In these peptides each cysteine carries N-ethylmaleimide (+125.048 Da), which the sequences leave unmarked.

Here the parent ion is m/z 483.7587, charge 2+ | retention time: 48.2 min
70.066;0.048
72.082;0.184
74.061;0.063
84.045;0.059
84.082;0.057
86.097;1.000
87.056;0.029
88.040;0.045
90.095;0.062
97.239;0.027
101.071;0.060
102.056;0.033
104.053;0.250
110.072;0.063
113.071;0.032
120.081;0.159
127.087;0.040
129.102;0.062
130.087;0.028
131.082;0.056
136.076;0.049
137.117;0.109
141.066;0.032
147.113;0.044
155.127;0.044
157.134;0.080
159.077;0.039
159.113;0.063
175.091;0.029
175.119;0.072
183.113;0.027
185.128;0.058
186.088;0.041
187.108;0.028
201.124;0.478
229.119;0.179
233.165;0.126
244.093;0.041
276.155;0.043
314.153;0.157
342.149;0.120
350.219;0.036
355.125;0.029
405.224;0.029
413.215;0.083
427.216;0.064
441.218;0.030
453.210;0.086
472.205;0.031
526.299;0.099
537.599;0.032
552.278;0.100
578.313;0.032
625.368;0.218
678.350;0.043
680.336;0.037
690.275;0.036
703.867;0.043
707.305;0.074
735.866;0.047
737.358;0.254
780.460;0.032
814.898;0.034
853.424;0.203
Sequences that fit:
- LCVLHEK (0.99)
Modified residues: only the fixed ones | Molecular formula: C43H71N11O12S | Calculated mass: 965.5004 Da | Precursor error: +2.5 ppm | Share of listed intensity explained: 44% | Backbone bonds with an ion: 6 of 6 | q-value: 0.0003 | Observed mass: 965.503 Da | Stretches of unproven order: none
Peak identities: 147.113 (y(1)); 276.155 (y(2)); 413.215 (y(3)); 526.299 (y(4)); 625.368 (y(5)); 853.424 (y(6)); 427.216 (y(6)++); 342.149 (b(2)); 441.218 (b(3)); 129.102 (y(1)-H2O); 130.087 (y(1)-NH3); 314.153 (a(2)); 350.219 (internal VLH); 72.082 (immonium V); 84.045 (immonium E-H2O); 84.082 (immonium K-NH3); 86.097 (immonium L/I); 102.056 (immonium E); 110.072 (immonium H)

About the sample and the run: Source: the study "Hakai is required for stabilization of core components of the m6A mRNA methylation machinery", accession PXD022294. Sample organism: Drosophila melanogaster. Sample details: strain: S2R+; material: cells; silac mix: Hakai knockdown (heavy) vs lacZ control knockdown (light), forward. Proteins were proteolysed with trypsin. Tandem mass spectra were obtained on Q Exactive Plus by means of HCD fragmentation.